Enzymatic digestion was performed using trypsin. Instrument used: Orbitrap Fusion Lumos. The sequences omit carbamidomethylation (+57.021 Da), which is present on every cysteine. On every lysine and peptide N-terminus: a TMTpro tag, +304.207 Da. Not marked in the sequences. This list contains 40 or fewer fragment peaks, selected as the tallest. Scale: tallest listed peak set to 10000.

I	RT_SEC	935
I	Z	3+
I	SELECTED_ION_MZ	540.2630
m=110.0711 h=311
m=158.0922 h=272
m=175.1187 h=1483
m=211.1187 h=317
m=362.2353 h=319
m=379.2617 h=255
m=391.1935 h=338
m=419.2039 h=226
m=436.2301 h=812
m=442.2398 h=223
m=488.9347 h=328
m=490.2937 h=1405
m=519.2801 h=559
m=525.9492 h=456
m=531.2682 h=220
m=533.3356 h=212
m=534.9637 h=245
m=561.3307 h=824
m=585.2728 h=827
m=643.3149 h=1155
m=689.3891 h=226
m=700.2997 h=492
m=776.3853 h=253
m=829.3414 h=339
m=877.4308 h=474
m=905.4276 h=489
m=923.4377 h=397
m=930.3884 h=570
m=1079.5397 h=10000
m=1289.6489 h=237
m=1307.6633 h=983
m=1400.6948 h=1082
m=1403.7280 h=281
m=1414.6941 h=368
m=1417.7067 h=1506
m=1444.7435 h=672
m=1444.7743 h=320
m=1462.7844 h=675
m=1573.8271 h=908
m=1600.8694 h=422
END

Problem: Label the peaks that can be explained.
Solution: y1 at 175.12; b2 at 490.29; y5 at 585.27; b3 at 561.33; y8 at 930.39; y6 at 700.30; y7 at 829.34; y3 at 391.19; b1 at 362.24; immonium H at 110.07; y1-NH3 at 158.09; b4 at 689.39; a3 at 533.34

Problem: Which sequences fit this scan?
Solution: GQAQTEDGHTDR (99%)

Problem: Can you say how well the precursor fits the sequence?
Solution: We calculate m/z 540.2629, so the error is +0.2 ppm.